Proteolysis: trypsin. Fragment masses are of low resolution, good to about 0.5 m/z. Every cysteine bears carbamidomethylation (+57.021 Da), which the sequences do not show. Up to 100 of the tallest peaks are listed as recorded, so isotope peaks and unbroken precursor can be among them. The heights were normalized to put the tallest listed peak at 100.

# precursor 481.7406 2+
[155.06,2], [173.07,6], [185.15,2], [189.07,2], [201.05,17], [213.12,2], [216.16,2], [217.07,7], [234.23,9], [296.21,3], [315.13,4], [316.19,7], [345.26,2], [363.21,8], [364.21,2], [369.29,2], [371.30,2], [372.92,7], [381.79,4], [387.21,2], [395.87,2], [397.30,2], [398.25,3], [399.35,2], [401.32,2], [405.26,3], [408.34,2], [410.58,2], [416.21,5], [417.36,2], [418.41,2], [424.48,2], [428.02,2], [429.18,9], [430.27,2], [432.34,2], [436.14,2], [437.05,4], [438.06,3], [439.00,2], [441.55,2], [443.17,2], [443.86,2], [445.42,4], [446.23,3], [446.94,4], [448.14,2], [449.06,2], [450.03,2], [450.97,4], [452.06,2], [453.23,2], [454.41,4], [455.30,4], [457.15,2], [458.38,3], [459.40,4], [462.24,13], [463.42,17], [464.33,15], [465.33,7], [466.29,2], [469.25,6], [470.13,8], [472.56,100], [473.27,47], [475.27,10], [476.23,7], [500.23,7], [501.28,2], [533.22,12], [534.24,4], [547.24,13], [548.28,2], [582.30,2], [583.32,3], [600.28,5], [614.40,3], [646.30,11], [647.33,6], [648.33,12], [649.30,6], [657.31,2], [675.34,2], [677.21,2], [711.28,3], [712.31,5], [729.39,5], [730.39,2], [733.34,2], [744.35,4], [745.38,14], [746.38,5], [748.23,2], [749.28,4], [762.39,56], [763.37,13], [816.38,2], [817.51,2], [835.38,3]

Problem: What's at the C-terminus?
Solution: Lysine (K).

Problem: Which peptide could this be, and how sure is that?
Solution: AENTALESK - 99%

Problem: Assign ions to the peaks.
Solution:
- y2, 234.23
- y3, 363.21
- y5, 547.24
- y6, 648.33
- y7, 762.39
- b2, 201.05
- b3, 315.13
- b4, 416.21
- b6, 600.28
- b7, 729.39
- y2-17, 217.07
- y7-18, 744.35
- y7-17, 745.38
- b5-18, 469.25
- b5-17, 470.13
- b6-17, 583.32
- b7-18, 711.28
- b7-17, 712.31
- a2, 173.07
- prec-18^2, 472.56
- y3 13C, 364.21
- y5 13C, 548.28
- y6 13C, 649.30
- b7 13C, 730.39
- y7-17 13C, 746.38
- y7 13C, 763.37

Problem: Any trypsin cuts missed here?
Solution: It has none.

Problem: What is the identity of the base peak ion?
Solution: m/z 472.56, ion prec-18^2, the whole peptide after loss of water.

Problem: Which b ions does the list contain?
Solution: b2, b3, b4, b6 and b7.

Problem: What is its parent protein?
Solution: MICOS complex subunit MIC60 (CGI_10028115, K1QNN9), residues 164 to 172.